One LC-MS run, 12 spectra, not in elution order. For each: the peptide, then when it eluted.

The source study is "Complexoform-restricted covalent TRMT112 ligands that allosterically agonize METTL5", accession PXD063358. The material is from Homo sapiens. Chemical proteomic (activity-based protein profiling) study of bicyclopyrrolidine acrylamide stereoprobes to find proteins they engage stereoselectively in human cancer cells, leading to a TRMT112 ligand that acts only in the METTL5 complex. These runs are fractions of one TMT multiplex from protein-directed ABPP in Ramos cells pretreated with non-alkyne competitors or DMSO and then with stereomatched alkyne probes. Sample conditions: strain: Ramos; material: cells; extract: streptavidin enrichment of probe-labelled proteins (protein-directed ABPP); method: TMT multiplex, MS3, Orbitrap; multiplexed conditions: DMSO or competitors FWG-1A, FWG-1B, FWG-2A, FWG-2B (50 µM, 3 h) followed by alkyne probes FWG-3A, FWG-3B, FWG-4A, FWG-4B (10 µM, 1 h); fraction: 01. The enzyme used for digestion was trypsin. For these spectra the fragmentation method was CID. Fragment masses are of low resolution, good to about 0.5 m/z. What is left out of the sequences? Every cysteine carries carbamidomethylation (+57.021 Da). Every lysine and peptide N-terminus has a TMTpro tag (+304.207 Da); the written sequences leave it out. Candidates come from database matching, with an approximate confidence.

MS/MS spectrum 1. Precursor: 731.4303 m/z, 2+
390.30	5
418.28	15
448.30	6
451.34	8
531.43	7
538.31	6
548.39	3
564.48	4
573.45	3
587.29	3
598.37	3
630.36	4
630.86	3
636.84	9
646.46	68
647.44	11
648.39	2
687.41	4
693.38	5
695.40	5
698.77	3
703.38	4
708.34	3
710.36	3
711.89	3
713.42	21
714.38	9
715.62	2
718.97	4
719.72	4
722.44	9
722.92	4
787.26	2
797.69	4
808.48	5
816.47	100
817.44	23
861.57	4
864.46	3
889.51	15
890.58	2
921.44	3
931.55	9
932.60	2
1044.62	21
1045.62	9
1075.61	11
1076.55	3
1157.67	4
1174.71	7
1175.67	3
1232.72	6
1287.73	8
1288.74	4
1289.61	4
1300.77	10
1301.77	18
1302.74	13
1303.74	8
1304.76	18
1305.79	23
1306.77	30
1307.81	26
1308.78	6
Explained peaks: y4 573.45, y6 816.47, y7 931.55, y8 1044.62, b1 418.28, b2 531.43, b3 646.46, b4 703.38, b5 889.51, b6 1075.61, b7 1174.71, b8 1287.73, a1 390.30, a5 861.57, precursor-H2O²⁺ 722.44, b3 isotope 647.44, y6 isotope 817.44, b5 isotope 890.58, y7 isotope 932.60, y8 isotope 1045.62, b6 isotope 1076.55, b7 isotope 1175.67, b8 isotope 1288.74
Top candidate: LLDGWWVIR (confidence 99%)
Retention time: 141.5 min

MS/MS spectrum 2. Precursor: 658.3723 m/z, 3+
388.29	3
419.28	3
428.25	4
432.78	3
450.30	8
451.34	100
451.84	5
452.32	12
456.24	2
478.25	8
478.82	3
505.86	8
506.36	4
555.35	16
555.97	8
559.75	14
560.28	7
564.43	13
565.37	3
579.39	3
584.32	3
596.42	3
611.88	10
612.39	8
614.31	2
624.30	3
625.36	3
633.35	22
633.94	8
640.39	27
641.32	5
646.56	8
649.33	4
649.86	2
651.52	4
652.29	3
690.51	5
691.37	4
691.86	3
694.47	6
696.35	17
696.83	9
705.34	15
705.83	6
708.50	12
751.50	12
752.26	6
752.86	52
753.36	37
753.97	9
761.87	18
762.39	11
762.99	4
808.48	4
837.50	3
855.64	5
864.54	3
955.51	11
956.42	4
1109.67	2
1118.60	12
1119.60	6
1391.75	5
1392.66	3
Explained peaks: y1 451.34, y2 564.43, y3 651.52, y4 708.50, y5 855.64, y5²⁺ 428.25, y8²⁺ 640.39, b3 694.47, b4 808.48, b5 955.51, b5²⁺ 478.25, b6 1118.60, b6²⁺ 559.75, b10²⁺ 761.87, y4-H2O 690.51, y5-H2O 837.50, b7-H2O²⁺ 624.30, b10-H2O²⁺ 752.86, b7²⁺ or y3-H2O 633.35, b9²⁺ or y9²⁺ 705.34, b5 isotope 956.42, b6 isotope 1119.60
Top candidate: LFENFYFGSLK (confidence 99%)
Retention time: 142.3 min

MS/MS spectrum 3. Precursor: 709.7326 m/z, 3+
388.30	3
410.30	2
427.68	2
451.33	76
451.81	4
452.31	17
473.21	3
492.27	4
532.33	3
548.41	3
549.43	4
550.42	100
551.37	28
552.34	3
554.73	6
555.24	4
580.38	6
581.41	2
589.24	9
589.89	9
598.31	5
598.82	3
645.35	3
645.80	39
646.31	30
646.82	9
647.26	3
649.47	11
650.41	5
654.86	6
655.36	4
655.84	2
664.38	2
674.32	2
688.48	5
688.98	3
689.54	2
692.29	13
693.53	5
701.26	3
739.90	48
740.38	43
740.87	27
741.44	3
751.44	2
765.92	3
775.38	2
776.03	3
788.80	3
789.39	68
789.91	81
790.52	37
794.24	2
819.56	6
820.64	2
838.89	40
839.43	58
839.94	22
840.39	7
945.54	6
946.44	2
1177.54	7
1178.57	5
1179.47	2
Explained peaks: y1 451.33, y2 550.42, y3 649.47, y5 819.56, y5²⁺ 410.30, b5 945.54, b6²⁺ 554.73, b7²⁺ 598.31, b8²⁺ 654.86, b10²⁺ 739.90, b11²⁺ 789.39, b12²⁺ 839.43, y4-H2O 688.48, b7-H2O 1177.54, b7-H2O²⁺ 589.24, b8-H2O²⁺ 645.80, y2 isotope 551.37, y3 isotope 650.41, y5 isotope 820.64, b5 isotope 946.44, b7-H2O isotope 1178.57
Top candidate: M(ox)SFCVYSILGVVK (confidence 99%)
Retention time: 136.5 min

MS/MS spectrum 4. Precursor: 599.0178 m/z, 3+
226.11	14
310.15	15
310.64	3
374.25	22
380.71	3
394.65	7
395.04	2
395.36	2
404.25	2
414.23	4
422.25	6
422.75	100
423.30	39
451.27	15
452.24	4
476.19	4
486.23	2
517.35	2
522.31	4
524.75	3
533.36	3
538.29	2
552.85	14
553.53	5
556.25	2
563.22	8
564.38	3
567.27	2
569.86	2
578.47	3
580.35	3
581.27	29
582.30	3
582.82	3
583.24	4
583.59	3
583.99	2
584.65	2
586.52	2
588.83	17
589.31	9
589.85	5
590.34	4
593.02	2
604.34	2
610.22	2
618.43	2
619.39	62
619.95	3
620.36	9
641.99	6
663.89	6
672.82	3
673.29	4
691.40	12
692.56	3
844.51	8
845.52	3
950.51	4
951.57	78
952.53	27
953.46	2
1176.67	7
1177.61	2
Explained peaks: y1 451.27, y1²⁺ 226.11, y2 522.31, y3 619.39, y3²⁺ 310.15, y4²⁺ 374.25, y5 844.51, y5²⁺ 422.75, y7²⁺ 552.85, b3 691.40, b5 951.57, b6²⁺ 524.75, b7 1176.67, b7²⁺ 588.83, b9²⁺ 672.82, b9-H2O²⁺ 663.89, y1 isotope 452.24, b3 isotope 692.56, y5 isotope 845.52, b5 isotope 952.53, b7 isotope 1177.61
Top candidate: ISWPYPQPAK (confidence 99%)
Retention time: 87.5 min

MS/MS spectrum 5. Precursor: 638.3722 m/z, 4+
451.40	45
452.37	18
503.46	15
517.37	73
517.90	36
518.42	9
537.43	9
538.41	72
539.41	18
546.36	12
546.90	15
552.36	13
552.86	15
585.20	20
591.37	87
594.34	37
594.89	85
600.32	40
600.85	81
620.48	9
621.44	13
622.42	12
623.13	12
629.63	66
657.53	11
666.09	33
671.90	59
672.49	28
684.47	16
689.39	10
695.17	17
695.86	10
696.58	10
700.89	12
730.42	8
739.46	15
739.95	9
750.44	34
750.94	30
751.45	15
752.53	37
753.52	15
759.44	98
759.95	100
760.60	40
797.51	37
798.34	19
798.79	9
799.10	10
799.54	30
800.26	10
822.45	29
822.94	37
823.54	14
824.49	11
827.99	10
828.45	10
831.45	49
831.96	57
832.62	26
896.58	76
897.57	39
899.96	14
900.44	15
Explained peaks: y1 451.40, y2 538.41, y4 752.53, y11²⁺ 759.44, y12²⁺ 827.99, b5 684.47, b6 797.51, b7 896.58, b8²⁺ 517.37, b11²⁺ 695.86, b12²⁺ 739.46, b14²⁺ 831.45, b15²⁺ 899.96, y3-H2O 621.44, y1 isotope 452.37, y2 isotope 539.41, y4 isotope 753.52, b6 isotope 798.34, b7 isotope 897.57
Top candidate: AGPPGLVHPLFSPSHLTSK (confidence 99%)
Retention time: 74.3 min

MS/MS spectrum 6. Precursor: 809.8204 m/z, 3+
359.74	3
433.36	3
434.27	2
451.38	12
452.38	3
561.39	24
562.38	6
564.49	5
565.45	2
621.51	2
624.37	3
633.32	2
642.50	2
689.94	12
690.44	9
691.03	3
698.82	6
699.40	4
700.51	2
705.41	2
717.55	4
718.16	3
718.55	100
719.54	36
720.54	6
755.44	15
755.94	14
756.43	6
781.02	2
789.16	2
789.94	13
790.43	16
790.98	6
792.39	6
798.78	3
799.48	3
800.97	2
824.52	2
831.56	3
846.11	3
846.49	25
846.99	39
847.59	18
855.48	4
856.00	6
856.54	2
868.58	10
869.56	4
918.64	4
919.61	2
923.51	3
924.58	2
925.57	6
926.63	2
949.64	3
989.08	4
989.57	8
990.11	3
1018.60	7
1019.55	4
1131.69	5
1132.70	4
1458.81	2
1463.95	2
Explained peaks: y1 451.38, y2 564.49, y3 621.51, y4 718.55, y4²⁺ 359.74, y5 831.56, y6 918.64, b2 561.39, b4 755.44, b5 868.58, b6 925.57, b10²⁺ 642.50, b11-H2O²⁺ 689.94, b13-H2O²⁺ 789.94, b14-H2O²⁺ 846.49, y1 isotope 452.38, b2 isotope 562.38, y2 isotope 565.45, y4 isotope 719.54, b5 isotope 869.56, y6 isotope 919.61, b6 isotope 926.63
Top candidate: QQPPLGPSSSLLSLPGLK (confidence 99%)
Retention time: 126.1 min

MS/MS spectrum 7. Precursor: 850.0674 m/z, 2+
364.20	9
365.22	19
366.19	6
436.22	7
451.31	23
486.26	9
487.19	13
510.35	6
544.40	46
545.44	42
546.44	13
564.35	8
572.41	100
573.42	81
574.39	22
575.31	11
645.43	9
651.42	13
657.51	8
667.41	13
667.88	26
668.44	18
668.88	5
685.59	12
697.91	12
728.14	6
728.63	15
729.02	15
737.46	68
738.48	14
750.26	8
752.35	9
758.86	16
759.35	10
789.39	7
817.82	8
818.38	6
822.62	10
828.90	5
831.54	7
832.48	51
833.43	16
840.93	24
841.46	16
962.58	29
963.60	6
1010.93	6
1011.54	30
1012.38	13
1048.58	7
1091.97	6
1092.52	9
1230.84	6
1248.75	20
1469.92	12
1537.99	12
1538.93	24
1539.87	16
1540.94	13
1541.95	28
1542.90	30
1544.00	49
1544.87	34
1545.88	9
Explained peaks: y1 451.31, y2 564.35, y3 651.42, y4 752.35, y6 962.58, b1 737.46, b4 1048.58, b6 1248.75, y5-H2O 831.54, b2-H2O 832.48, b6-H2O 1230.84, a2 822.62, precursor-H2O²⁺ 840.93, b1 isotope 738.48, y6 isotope 963.60
Top candidate: KLPTSLK (confidence 85%) / KIPTSIK (confidence 10%)
Retention time: 52.6 min

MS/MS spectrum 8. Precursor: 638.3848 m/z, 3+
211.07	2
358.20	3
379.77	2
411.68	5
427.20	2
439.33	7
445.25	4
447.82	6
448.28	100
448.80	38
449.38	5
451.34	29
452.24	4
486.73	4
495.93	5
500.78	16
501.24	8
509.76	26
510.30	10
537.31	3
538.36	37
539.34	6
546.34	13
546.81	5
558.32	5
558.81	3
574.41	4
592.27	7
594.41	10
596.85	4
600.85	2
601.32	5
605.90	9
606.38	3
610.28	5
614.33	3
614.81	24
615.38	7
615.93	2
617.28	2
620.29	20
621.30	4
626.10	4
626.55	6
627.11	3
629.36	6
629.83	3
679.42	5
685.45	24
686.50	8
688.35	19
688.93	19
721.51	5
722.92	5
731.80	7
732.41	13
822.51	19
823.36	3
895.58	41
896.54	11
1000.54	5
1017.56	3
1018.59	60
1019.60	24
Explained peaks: y1 451.34, y2 538.36, y3 685.45, y5 895.58, y5²⁺ 448.28, y8²⁺ 596.85, b3 574.41, b4 721.51, b5 822.51, b7 1018.59, b7²⁺ 509.76, b8²⁺ 558.32, b9²⁺ 614.81, b10²⁺ 688.35, b11²⁺ 732.41, b7-H2O²⁺ 500.78, b9-H2O²⁺ 605.90, y7²⁺ or a3 546.34, y1 isotope 452.24, y2 isotope 539.34, y3 isotope 686.50, b5 isotope 823.36, y5 isotope 896.54, b7 isotope 1019.60
Top candidate: AVVM(ox)TPVPLFSK (confidence 99%)
Retention time: 104.7 min

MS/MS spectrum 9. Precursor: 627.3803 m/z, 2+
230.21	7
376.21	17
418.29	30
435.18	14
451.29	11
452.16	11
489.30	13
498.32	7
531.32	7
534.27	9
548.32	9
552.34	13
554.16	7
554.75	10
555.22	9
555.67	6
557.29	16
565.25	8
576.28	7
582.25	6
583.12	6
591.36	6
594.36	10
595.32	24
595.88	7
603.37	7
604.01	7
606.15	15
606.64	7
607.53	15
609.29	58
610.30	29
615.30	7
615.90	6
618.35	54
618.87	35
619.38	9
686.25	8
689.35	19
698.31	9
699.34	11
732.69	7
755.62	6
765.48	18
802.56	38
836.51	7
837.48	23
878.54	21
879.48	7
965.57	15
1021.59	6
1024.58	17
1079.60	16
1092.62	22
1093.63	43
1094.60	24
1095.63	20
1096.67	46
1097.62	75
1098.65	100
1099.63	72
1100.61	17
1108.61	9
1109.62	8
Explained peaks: y4 565.25, y6 765.48, y7 878.54, b1 376.21, b2 489.30, b3 576.28, b4 689.35, b5 802.56, b6 965.57, b7 1079.60, y3-NH3 435.18, a3 548.32, precursor-H2O²⁺ 618.35, y7 isotope 879.48
Top candidate: ALSLIYNR (confidence 99%)
Retention time: 72.5 min

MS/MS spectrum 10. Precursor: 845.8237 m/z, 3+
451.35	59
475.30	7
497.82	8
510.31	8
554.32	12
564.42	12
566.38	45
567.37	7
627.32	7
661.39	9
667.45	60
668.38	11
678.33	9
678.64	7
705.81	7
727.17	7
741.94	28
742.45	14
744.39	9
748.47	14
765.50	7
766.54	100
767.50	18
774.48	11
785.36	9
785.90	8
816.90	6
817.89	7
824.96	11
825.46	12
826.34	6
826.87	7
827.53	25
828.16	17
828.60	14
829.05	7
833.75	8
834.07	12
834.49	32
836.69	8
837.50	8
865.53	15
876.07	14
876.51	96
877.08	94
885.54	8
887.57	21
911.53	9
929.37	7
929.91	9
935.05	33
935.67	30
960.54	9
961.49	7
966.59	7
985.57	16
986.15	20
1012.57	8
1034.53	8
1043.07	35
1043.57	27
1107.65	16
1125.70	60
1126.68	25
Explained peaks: y1 451.35, y2 566.38, y3 667.45, y4 766.54, y5 865.53, y6 966.59, y10²⁺ 705.81, b6 911.53, b7 1012.57, b8 1125.70, b11²⁺ 741.94, b14²⁺ 885.54, b15²⁺ 935.05, b16²⁺ 985.57, b17²⁺ 1043.07, y4-H2O 748.47, b8-H2O 1107.65, b14-H2O²⁺ 876.51, y2 isotope 567.37, y3 isotope 668.38, y4 isotope 767.50, b8 isotope 1126.68
Top candidate: TYASLATLPFLSTVVTDK (confidence 99%)
Retention time: 160.7 min

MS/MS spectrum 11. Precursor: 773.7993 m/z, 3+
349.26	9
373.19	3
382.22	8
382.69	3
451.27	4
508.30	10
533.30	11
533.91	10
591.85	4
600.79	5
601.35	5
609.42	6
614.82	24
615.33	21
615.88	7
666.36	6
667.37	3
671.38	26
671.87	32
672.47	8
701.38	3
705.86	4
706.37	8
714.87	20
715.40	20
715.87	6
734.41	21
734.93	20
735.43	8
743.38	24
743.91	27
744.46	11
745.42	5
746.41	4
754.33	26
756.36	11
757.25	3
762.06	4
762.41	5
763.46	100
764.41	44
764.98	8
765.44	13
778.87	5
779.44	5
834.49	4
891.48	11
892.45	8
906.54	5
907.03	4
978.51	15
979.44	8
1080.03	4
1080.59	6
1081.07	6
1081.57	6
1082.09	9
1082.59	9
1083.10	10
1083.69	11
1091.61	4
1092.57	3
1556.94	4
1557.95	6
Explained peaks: y1 451.27, y2 508.30, y3 609.42, y4 666.36, y5 763.46, y5²⁺ 382.22, y6 834.49, y7 891.48, y8 978.51, y9 1091.61, y13²⁺ 756.36, b5²⁺ 533.30, b6²⁺ 614.82, b7²⁺ 671.87, b8²⁺ 715.40, b9²⁺ 743.91, b10 1556.94, b10²⁺ 778.87, b13²⁺ 906.54, b8-H2O²⁺ 705.86, b9-H2O²⁺ 734.41, y4 isotope 667.37, y5 isotope 764.41, y7 isotope 892.45, y8 isotope 979.44
Top candidate: KAGSLYLSGAPGTGK (confidence 99%)
Retention time: 56.2 min

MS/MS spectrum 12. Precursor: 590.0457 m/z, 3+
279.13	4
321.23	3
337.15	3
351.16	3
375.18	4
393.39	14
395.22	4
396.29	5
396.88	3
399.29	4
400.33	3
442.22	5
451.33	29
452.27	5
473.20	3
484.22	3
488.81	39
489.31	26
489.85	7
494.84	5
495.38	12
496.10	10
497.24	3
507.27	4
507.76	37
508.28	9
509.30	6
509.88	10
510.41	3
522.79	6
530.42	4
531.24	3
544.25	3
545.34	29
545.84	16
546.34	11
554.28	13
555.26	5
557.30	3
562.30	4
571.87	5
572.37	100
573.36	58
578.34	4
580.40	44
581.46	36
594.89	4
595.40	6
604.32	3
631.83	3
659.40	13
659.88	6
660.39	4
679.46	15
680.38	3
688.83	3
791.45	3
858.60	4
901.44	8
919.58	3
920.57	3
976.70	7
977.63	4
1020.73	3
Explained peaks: y1 451.33, y2 580.40, y3 679.46, b4 791.45, b5 919.58, b6 976.70, b6²⁺ 488.81, b7²⁺ 545.34, b9²⁺ or y9²⁺ 659.40, y3 isotope 680.38
Top candidate: FLLLQGLVEK (confidence 99%)
Retention time: 145.1 min